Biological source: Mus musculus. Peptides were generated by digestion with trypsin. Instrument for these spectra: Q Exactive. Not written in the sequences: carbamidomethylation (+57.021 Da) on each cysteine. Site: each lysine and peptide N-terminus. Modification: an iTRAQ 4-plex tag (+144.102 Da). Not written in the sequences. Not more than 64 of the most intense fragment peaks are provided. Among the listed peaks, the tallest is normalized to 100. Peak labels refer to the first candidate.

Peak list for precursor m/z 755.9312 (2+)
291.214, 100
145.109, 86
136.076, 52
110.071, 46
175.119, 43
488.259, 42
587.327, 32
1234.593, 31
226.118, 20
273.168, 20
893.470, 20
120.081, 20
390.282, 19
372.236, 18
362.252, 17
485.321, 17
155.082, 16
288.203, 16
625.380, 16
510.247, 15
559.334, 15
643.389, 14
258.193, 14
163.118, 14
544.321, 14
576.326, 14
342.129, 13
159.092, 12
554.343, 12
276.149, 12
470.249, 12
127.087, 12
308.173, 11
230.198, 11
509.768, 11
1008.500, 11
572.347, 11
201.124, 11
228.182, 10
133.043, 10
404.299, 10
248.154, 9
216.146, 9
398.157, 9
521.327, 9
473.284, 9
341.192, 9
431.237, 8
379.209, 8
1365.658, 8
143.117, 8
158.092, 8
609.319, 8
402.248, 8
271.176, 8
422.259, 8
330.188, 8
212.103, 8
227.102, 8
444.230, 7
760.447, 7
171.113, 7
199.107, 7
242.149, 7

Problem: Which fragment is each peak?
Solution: {"y1": 291.21, "y2": 390.28, "b2": 379.21, "b3": 510.25, "b4": 609.32, "b8": 1008.50, "Imm-F": 120.08, "tag ion": 145.11}

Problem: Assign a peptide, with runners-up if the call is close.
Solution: FSMVIDNGIVK (confidence 0.99)

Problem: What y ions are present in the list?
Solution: y1 and y2.

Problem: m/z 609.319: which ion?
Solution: m/z 609.319 represents b4, namely the first 4 residues (FSMV), charge 1+.

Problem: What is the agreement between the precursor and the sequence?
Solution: m/z calculated: 755.9307. Resulting error: +0.6 ppm.

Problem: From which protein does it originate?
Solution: Peroxiredoxin-5, mitochondrial (Prdx5, P99029), residues 177 to 187.